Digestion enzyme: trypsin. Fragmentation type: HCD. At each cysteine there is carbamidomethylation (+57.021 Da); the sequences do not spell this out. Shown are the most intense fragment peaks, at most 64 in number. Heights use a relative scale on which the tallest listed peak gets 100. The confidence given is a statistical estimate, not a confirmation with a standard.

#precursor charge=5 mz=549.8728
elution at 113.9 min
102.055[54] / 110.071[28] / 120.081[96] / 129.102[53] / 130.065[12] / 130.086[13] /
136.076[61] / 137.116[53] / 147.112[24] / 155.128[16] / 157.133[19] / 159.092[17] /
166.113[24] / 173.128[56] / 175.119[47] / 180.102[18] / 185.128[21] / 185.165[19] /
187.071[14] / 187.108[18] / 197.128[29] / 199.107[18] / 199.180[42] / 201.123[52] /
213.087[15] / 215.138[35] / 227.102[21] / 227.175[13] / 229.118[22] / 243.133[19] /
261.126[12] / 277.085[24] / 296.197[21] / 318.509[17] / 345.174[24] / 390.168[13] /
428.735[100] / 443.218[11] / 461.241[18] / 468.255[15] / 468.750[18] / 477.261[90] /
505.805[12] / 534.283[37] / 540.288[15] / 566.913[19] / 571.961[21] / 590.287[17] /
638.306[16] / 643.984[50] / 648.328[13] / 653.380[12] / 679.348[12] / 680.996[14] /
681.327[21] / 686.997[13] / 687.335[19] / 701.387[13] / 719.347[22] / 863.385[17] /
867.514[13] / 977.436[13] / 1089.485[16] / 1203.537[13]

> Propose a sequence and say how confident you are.
LSLM[+15.9949]EPESEFRDIDNPPAEVERR
Conf.: near certain, 99%

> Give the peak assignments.
175.12 y1, 166.11 y2²⁺, 428.74 y7²⁺, 477.26 y8²⁺, 318.51 y8³⁺, 534.28 y9²⁺, 571.96 y14³⁺, 643.98 y16³⁺, 687.00 y17³⁺, 719.35 y18³⁺, 201.12 b2, 461.24 b4, 590.29 b5, 687.34 b6, 468.26 y8-H2O²⁺, 468.75 y8-NH3²⁺, 296.20 b3-H2O, 173.13 a2, 199.11 EP-CO internal, 227.10 EP internal, 229.12 DI internal, 261.13 LM[+15.9949] internal, 277.09 M[+15.9949]E internal, 390.17 LM[+15.9949]E internal, 102.06 imm(E), 120.08 imm(F)

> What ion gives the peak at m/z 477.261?
m/z 477.261 is assigned as y8²⁺, that is, the last 8 residues (PPAEVERR), charge 2+.

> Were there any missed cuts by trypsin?
The number of missed sites is 2: after R11 and R22.